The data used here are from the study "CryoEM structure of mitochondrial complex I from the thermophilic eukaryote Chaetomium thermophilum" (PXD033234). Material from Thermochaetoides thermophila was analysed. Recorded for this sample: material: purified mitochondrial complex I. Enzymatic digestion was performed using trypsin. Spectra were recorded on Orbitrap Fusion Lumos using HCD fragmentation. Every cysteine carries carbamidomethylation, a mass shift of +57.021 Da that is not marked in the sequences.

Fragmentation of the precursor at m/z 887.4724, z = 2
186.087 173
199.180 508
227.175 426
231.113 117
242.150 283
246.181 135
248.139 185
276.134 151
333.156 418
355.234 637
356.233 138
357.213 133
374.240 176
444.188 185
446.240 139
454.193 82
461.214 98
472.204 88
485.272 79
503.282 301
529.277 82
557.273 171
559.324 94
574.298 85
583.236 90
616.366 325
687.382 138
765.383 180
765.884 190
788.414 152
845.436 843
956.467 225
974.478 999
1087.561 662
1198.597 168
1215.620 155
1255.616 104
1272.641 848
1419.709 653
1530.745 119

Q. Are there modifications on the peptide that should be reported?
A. Negative.

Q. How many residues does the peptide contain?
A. 16 amino acid residues.

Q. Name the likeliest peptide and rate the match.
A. ILQFGQIEGGDIEQVK
Probability: 0.99
Also possible: none

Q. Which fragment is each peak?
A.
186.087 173 internal GQ
199.180 508 a2
227.175 426 b2
231.113 117 none
242.150 283 internal LQ
246.181 135 y2
248.139 185 internal QF-CO
276.134 151 internal QF
333.156 418 internal QFG
355.234 637 b3
356.233 138 none
357.213 133 y3-NH3
374.240 176 y3
444.188 185 none
446.240 139 internal LQFG
454.193 82 none
461.214 98 internal QFGQ
472.204 88 none
485.272 79 b4-NH3
503.282 301 y4
529.277 82 none
557.273 171 none
559.324 94 b5
574.298 85 none
583.236 90 none
616.366 325 y5
687.382 138 b6
765.383 180 y14-H2O^2
765.884 190 y14-H2O^2+i
788.414 152 y7
845.436 843 y8
956.467 225 y9-H2O
974.478 999 y9
1087.561 662 y10
1198.597 168 y11-NH3
1215.620 155 y11
1255.616 104 y12-NH3
1272.641 848 y12
1419.709 653 y13
1530.745 119 y14-NH3

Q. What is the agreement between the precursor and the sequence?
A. Error in ppm: -0.3 (calculated m/z 887.4727).

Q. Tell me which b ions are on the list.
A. b2, b3, b5 and b6.

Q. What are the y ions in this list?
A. y2, y3, y4, y5, y7, y8, y9, y10, y11, y12 and y13.